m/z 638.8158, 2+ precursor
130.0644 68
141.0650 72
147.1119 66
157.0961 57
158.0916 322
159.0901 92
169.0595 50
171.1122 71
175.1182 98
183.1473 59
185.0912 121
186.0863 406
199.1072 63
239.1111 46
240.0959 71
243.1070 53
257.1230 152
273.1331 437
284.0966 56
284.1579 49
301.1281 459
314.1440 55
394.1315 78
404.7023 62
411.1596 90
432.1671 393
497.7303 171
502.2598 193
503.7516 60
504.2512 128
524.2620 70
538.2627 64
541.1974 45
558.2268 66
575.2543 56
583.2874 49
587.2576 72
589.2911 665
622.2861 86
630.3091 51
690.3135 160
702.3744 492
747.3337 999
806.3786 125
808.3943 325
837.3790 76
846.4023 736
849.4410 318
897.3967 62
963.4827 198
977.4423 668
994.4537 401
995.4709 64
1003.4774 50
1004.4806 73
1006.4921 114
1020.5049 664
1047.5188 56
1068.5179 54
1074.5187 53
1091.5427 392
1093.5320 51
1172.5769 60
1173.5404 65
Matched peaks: a2 (158.0916) | b2-NH3 (169.0595) | y1 (175.1182) | b2 (186.0863) | b3-H2O (239.1111) | b3-NH3 (240.0959) | int(AGN) (243.1070) | b3 (257.1230) | b4 (314.1440) | b5-NH3 (411.1596) | y4 (502.2598) | b6-NH3 (558.2268) | b6 (575.2543) | y5 (589.2911) | y6 (702.3744) | y7 (849.4410) | y8 (963.4827) | y9-NH3 (1003.4774) | y9 (1020.5049) | y10-NH3 (1074.5187) | y10 (1091.5427)
Proposed sequence: NAAGNFISPTER
Assignment confidence: high, 99%
PTMs: none | Formula: C54H85N17O19 | Theoretical neutral mass: 1275.6208 Da | Explained intensity: 39% | Bond coverage: 8 of 11 | Species: Homo sapiens | Neutral mass: 1275.617 Da | Termini: one end was not made by the enzyme | Residues whose order the peaks leave open: N1-A2, P9-E11

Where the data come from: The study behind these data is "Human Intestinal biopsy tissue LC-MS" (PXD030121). The sample was obtained from Homo sapiens. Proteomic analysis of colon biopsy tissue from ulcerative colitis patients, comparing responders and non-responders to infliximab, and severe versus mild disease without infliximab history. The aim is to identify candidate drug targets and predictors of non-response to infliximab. Conditions of this sample: material: colon biopsy tissue; clinical group: severe ulcerative colitis; treatment: none (no infliximab history). Protease for the digest: trypsin. Instrument: Orbitrap Exploris 480, HCD.